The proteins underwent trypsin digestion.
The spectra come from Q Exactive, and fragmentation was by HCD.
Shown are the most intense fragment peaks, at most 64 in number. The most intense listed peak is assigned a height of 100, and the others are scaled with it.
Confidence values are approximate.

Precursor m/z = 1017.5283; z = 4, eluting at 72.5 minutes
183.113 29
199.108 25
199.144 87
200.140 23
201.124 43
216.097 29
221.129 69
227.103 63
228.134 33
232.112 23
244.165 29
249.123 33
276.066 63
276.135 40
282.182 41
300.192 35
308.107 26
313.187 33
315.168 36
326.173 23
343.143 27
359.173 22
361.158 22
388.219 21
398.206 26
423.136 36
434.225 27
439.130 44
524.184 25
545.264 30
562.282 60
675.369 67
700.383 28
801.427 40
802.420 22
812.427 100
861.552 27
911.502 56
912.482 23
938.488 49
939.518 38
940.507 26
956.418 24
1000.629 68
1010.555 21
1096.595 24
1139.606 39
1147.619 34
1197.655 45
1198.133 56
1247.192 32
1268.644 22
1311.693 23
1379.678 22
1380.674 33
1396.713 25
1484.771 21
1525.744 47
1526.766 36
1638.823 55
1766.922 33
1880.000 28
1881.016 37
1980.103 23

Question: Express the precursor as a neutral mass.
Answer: The expression (m/z − 1.00728) × 4 evaluates to 4066.084 Da.

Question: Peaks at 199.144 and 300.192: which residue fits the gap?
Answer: The gap amounts to 101.048; the matching residue is threonine (T) at residue mass 101.048.

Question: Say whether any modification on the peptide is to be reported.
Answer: Yes. What should be reported: carbamidomethylation on C5.

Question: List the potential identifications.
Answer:
1. VVTFC[Carbamidomethyl]DYAQNTFQVTTGGVVLKLEQEEVVHLQATDK | 0.90

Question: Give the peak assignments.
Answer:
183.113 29 internal-VT-H2O
199.108 25 unknown
199.144 87 b2
200.140 23 internal-QV-CO
201.124 43 internal-VT
216.097 29 internal-NT
221.129 69 internal-TF-CO
227.103 63 unknown
228.134 33 internal-QV
232.112 23 unknown
244.165 29 unknown
249.123 33 internal-TF
276.066 63 internal-C[Carbamidomethyl]D
276.135 40 internal-FQ
282.182 41 b3-H2O
300.192 35 b3
308.107 26 internal-FC[Carbamidomethyl]
313.187 33 internal-LQA
315.168 36 internal-TGGV
326.173 23 unknown
343.143 27 unknown
359.173 22 unknown
361.158 22 unknown
388.219 21 unknown
398.206 26 y7-NH3++
423.136 36 internal-FC[Carbamidomethyl]D
434.225 27 y4
439.130 44 internal-C[Carbamidomethyl]DY
524.184 25 internal-TFC[Carbamidomethyl]D
545.264 30 y5-NH3
562.282 60 y5
675.369 67 y6
700.383 28 unknown
801.427 40 unknown
802.420 22 unknown
812.427 100 y7
861.552 27 unknown
911.502 56 y8
912.482 23 unknown
938.488 49 unknown
939.518 38 unknown
940.507 26 y16++
956.418 24 b8
1000.629 68 unknown
1010.555 21 y9
1096.595 24 y20++
1139.606 39 y10
1147.619 34 unknown
1197.655 45 y22++
1198.133 56 unknown
1247.192 32 y23++
1268.644 22 y11
1311.693 23 unknown
1379.678 22 y12-NH3
1380.674 33 y12-NH3 isotope
1396.713 25 y12
1484.771 21 unknown
1525.744 47 y13
1526.766 36 unknown
1638.823 55 y14
1766.922 33 y15
1880.000 28 y16
1881.016 37 y16 isotope
1980.103 23 unknown